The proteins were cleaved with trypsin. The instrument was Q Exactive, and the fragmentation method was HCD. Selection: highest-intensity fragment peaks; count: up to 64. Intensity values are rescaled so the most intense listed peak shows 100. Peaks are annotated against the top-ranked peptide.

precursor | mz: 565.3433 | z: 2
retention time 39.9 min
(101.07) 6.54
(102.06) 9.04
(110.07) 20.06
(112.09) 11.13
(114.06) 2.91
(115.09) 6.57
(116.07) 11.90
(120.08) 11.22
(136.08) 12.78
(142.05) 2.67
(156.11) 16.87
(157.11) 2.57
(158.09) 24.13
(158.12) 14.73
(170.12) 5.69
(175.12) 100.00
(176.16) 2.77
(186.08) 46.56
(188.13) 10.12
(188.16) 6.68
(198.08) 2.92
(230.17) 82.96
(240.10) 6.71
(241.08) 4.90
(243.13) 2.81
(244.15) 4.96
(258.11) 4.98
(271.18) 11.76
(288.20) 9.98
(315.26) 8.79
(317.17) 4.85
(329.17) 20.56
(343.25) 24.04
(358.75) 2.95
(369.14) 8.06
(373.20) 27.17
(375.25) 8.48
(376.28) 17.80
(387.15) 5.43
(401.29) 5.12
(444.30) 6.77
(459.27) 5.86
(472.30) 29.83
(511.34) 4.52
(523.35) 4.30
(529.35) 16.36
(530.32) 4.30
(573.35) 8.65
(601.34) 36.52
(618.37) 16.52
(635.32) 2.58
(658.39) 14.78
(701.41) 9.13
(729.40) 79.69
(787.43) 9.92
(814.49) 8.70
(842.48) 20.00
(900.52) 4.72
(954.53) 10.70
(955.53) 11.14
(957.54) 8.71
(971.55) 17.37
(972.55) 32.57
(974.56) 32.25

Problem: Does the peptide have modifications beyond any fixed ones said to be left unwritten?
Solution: Yes, it is modified: a TMT 6/10/11-plex tag on the N-terminus.

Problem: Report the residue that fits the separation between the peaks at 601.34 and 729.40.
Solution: The difference is 128.06, which corresponds to glutamine (Q), residue mass 128.06.

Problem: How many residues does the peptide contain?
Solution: Number of residues: 7.

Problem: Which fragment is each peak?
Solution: 101.07 Q immonium | 102.06 E immonium | 112.09 R-NH3 immonium | 157.11 y1-H2O | 158.09 y1-NH3 | 175.12 y1 | 230.17 whole tag | 240.10 EQ-H2O internal | 258.11 EQ internal | 271.18 y2-NH3 | 288.20 y2 | 315.26 a1 | 343.25 b1 | 369.14 EEQ-H2O internal | 387.15 EEQ internal | 401.29 y3 | 444.30 a2 | 472.30 b2 | 511.34 y4-H2O | 529.35 y4 | 573.35 a3 | 601.34 b3 | 658.39 y5 | 701.41 a4 | 729.40 b4 | 787.43 y6 | 814.49 a5 | 842.48 b5

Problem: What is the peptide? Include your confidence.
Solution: {"[+229.1629]-LEEQILR": "99%"}